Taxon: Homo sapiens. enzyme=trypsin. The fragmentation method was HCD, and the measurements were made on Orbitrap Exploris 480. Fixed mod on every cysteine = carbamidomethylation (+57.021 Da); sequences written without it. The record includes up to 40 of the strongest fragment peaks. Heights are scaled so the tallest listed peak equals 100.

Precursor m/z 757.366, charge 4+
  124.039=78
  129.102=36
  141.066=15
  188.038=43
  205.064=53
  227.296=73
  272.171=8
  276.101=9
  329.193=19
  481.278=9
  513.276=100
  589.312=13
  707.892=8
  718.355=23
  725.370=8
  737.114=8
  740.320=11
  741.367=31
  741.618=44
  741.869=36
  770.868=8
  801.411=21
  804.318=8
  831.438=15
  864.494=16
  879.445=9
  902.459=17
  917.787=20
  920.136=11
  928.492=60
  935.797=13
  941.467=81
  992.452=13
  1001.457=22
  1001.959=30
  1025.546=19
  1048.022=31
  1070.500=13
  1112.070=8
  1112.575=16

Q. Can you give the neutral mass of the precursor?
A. Neutral mass: 3025.435 Da; formula: (m/z − 1.00728) × 4.

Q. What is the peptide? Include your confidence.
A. GM(ox)ADQDGLKPTIDKPSEDSPPLEM(ox)LGPR 0.99

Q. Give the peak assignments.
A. 513.276 (y(9)++), 941.467 (y(26)+++), 928.492 (y(8)), 205.064 (b(2)), 741.618 (parent-CH4SO++++ isotope), 741.869 (parent-CH4SO++++ 2nd isotope), 741.367 (parent-CH4SO++++), 1048.022 (y(19)++), 1001.959 (b(19)++ isotope), 718.355 (y(6)), 1001.457 (b(19)++), 917.787 (y(25)+++), 1025.546 (y(9)), 329.193 (y(3)), 1112.575 (y(10)), 864.494 (y(8)-CH4SO), 141.066 (b(2)-CH4SO), 831.438 (y(7)), 992.452 (b(19)-H2O++), 589.312 (y(5)), 740.320 (b(8)-CH4SO), 276.101 (b(3)), 879.445 (y(24)+++), 481.278 (y(9)-CH4SO++), 272.171 (y(2)), 804.318 (b(8)), 770.868 (y(14)++), 1112.070 (y(20)++)

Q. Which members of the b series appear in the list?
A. b2, b3, b8 and b19.

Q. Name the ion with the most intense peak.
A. The signal at m/z 513.276 corresponds to y(9)++, namely the last 9 residues (PPLEMLGPR), charge 2+.

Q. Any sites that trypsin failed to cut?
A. No missed cleavages.